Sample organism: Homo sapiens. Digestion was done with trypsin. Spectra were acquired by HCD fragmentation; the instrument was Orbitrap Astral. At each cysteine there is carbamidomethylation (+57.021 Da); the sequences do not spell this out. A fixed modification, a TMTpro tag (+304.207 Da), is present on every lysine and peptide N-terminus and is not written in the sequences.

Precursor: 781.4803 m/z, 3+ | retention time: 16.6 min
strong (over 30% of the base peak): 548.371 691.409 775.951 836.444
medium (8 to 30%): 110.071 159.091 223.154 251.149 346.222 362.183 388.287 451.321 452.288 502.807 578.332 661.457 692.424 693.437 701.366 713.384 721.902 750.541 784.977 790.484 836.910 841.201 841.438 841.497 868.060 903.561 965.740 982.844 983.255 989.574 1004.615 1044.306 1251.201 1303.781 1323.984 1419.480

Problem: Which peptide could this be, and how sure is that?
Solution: CILVITWIQHLIPK
Confidence: 99%
Next best: none found

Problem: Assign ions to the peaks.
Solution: y1 451.321; y2 548.371; y3 661.457; b2 578.332; b3 691.409; b4 790.484; b5 903.561; b6 1004.615; b8 1303.781; b11^2 841.497; b10-H2O^2 775.951; int(HL-CO) 223.154; int(HL) 251.149; immonium H 110.071; immonium W 159.091

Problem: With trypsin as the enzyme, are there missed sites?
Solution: No missed sites.

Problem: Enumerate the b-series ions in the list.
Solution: b2, b3, b4, b5, b6, b8 and b11.